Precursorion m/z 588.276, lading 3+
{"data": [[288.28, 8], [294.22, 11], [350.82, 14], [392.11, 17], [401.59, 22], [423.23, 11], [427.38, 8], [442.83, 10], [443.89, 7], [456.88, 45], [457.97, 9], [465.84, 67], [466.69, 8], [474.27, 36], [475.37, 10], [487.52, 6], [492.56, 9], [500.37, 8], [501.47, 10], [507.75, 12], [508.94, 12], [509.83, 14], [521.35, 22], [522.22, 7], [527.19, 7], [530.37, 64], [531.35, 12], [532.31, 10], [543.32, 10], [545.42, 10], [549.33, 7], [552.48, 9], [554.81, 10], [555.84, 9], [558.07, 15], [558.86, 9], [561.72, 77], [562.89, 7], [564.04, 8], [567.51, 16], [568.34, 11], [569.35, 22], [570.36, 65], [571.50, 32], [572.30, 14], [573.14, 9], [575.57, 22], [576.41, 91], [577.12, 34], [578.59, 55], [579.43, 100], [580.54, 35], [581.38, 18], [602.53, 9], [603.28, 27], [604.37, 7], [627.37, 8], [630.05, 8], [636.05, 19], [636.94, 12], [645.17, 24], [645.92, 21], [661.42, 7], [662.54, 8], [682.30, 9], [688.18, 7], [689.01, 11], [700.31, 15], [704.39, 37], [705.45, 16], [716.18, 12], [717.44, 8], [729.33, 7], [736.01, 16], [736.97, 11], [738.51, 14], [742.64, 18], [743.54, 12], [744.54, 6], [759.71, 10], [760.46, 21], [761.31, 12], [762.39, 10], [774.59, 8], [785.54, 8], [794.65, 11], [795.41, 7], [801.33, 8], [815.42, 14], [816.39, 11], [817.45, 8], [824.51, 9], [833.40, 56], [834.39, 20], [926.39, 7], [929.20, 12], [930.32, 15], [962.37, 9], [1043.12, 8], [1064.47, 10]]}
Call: RHEYNTEETEWLR (confidence 0.99)
PTMs: none
Marked peaks:
- 288.28: y2
- 294.22: b2
- 350.82: b5^2
- 423.23: b3
- 456.88: b7-18^2
- 465.84: b7^2
- 474.27: y3
- 475.37: y3 13C
- 530.37: b8^2
- 603.28: y4
- 604.37: y4 13C
- 645.17: b10^2
- 682.30: b5-18
- 700.31: b5
- 704.39: y5
- 705.45: y5 13C
- 729.33: b11-18^2
- 738.51: b11^2
- 801.33: b6
- 833.40: y6
- 834.39: y6 13C
- 930.32: b7
- 962.37: y7

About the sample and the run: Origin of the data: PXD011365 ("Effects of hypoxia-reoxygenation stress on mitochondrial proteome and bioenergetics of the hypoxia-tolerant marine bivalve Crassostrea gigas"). Organism: Magallana gigas. Conditions of this sample: material: gill mitochondria; extract: phosphoprotein-enriched mitochondrial proteins. Proteolysis: trypsin. The fragment scans are low resolution (about ±0.5 m/z).